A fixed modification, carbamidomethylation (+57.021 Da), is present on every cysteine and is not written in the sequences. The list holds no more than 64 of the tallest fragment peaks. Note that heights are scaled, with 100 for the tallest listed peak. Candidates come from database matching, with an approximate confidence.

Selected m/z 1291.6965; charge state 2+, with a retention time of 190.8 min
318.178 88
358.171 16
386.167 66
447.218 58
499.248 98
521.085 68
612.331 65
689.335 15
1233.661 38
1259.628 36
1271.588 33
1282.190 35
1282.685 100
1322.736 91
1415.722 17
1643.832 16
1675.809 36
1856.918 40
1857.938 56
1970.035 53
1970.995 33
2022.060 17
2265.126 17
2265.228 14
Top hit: DGNVLIINVVERPSVSSIEIEGNK via the M+1 peak (highly likely)
Chemical formula: C111H189N31O39; Theoretical neutral mass: 2580.3759 Da; Explained intensity: 77%; Bond coverage: 12 of 23; Measured neutral mass: 2581.378 Da (M+1 peak); Order taken from the database: G2-V4, N8-V9, V10-E11, P13-I18, G22-K24
Interpreted peaks:
* 318.178 = y3 +GNK
* 447.218 = y4 +E
* 689.335 = y6 +EI
* 1259.628 = y12
* 1415.722 = y13 +R
* 1643.832 = y15 +VE
* 1856.918 = y17 +NV
* 1970.035 = y18 +I
* 1233.661 = y23^2
* 386.167 = b4
* 499.248 = b5 +L
* 612.331 = b6 +I
* 1322.736 = b12
* 2022.060 = b19
* 358.171 = a4
* 1282.190 = prec-H2O^2
* 1282.685 = prec-NH3^2

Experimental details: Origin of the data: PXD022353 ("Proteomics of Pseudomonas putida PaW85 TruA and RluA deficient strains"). The sample was prepared from Pseudomonas putida KT2440. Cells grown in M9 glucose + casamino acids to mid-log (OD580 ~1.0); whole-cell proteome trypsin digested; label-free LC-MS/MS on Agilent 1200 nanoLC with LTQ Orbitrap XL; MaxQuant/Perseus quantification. Conditions of this sample: strain: PaW85 (KT2440 isogenic); material: whole cells; genotype: truA deletion; medium: M9 glucose + casamino acids; time: mid-log phase. The digestion used trypsin. Mass spectrometer used: LTQ Orbitrap XL.